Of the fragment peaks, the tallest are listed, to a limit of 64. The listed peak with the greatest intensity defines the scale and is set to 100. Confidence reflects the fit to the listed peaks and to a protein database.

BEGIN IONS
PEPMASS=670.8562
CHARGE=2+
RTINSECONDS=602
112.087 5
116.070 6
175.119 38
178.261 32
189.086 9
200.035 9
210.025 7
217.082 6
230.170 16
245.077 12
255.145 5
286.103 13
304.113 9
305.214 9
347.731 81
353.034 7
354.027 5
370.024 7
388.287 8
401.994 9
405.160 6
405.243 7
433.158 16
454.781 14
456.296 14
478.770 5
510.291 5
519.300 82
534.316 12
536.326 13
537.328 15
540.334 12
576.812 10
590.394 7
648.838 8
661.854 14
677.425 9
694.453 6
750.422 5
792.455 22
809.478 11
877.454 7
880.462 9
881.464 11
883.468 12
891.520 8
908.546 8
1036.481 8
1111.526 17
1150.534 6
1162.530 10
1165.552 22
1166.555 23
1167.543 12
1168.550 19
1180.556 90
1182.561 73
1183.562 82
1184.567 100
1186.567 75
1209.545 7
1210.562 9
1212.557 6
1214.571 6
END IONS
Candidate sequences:
#1 STDEVDSK[TMTpro]R [very strong, 99%]
Elemental formula: C48[13C]7H94N14[15N]2O22 | Precursor error: +5.5 ppm | Explained intensity: 26% | Bonds covered: 6 of 8 | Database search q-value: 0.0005 | Observed mass: 1339.698 Da
What each peak is: y6^2 (519.300), y1 (175.119), y4-17 (792.455), b4 (433.158), y5^2 (454.781), precursor-18^2 (661.854), b3-18 (286.103), y4 (809.478), y7^2 (576.812), y3-17 (677.425), b3 (304.113), b2 (189.086), cleaved tag (305.214), y5 (908.546), y5-17 (891.520), y4^2 (405.243), y2-17 (590.394), a4 (405.160), y3 (694.453), immonium R-17 (112.087), y6-18^2 (510.291)

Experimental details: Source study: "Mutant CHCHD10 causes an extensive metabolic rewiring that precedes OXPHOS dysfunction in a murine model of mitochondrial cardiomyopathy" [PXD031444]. Species: Mus musculus. Proteins were subjected to digestion with trypsin. Spectra were recorded on Orbitrap Fusion Lumos using HCD fragmentation.